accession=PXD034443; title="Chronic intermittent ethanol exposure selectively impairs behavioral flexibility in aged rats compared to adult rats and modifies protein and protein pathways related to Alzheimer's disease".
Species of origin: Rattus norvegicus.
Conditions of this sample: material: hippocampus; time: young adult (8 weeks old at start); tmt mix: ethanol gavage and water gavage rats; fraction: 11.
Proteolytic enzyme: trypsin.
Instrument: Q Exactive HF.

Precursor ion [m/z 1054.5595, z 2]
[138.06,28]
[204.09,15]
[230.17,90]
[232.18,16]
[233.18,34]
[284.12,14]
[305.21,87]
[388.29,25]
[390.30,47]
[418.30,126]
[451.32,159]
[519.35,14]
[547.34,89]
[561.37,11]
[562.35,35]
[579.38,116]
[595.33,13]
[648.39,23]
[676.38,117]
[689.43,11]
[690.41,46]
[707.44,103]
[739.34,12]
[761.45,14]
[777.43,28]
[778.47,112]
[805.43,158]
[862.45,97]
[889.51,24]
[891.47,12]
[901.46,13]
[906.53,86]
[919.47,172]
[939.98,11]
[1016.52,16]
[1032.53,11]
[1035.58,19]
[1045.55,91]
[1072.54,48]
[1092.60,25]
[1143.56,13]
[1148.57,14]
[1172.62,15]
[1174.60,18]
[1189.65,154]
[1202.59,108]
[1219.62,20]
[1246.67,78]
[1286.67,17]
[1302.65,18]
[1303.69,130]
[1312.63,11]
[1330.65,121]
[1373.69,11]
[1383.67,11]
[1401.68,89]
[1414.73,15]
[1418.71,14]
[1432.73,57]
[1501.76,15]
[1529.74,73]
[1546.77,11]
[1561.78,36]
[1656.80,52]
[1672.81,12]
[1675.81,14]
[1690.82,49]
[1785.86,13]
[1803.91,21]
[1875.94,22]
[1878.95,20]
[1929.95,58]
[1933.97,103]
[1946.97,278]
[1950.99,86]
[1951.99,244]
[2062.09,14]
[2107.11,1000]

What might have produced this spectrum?
[+304.2071]-LEEEGGPGEQAQQK[+304.2071]
How sure: 99%

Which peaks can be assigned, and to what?
284.12 is internal PGE | 305.21 is cleaved tag | 390.30 is a1 | 418.30 is b1 | 451.32 is y1 | 519.35 is a2 | 547.34 is b2 | 561.37 is y2-H2O | 562.35 is y2-NH3 | 579.38 is y2 | 595.33 is y8++ | 648.39 is a3 | 676.38 is b3 | 689.43 is y3-H2O | 690.41 is y3-NH3 | 707.44 is y3 | 761.45 is y4-NH3 | 777.43 is a4 | 778.47 is y4 | 805.43 is b4 | 862.45 is b5 | 889.51 is y5-NH3 | 891.47 is a6 | 901.46 is b6-H2O | 906.53 is y5 | 919.47 is b6 | 1016.52 is b7 | 1035.58 is y6 | 1045.55 is precursor-H2O++ | 1092.60 is y7 | 1172.62 is y8-NH3 | 1174.60 is a9 | 1189.65 is y8 | 1202.59 is b9 | 1246.67 is y9 | 1286.67 is y10-NH3 | 1302.65 is a10 | 1303.69 is y10 | 1312.63 is b10-H2O | 1330.65 is b10 | 1373.69 is a11 | 1383.67 is b11-H2O | 1401.68 is b11 | 1414.73 is y11-H2O | 1432.73 is y11 | 1529.74 is b12 | 1561.78 is y12 | 1672.81 is y13-H2O | 1690.82 is y13

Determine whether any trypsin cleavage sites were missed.
None were missed.

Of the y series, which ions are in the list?
y1, y2, y3, y4, y5, y6, y7, y8, y9, y10, y11, y12 and y13.